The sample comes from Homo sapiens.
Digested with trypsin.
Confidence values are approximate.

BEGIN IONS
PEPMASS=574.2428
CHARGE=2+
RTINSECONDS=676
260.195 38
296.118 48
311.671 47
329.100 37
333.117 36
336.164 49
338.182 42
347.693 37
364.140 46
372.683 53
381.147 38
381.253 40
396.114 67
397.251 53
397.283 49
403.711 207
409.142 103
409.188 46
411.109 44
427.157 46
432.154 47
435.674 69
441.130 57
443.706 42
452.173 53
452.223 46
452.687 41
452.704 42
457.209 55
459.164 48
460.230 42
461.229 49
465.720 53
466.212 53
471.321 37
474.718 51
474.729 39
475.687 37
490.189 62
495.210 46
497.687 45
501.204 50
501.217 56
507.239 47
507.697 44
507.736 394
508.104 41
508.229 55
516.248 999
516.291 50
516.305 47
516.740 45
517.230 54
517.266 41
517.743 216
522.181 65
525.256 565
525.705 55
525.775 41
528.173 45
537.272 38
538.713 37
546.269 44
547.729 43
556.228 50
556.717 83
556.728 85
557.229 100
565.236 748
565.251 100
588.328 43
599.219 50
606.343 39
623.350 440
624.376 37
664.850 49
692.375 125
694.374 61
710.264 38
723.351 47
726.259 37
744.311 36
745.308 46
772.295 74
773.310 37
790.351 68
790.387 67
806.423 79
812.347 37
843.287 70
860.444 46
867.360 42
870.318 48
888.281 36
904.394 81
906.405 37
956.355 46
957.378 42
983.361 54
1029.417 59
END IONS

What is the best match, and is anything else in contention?
ENNS(ph)PEHLK - 0.99

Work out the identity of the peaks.
260.195 y2; 397.251 y3; 623.350 y5; 790.351 y6; 904.394 y7; 452.704 y7++; 888.281 b7; 692.375 y6-H3PO4; 773.310 y6-NH3; 806.423 y7-H3PO4; 403.711 y7-H3PO4++; 501.204 y8-NH3++; 427.157 b4-H3PO4; 508.104 b4-NH3; 983.361 b8-H2O; 525.256 p-H3PO4++; 565.236 p-H2O++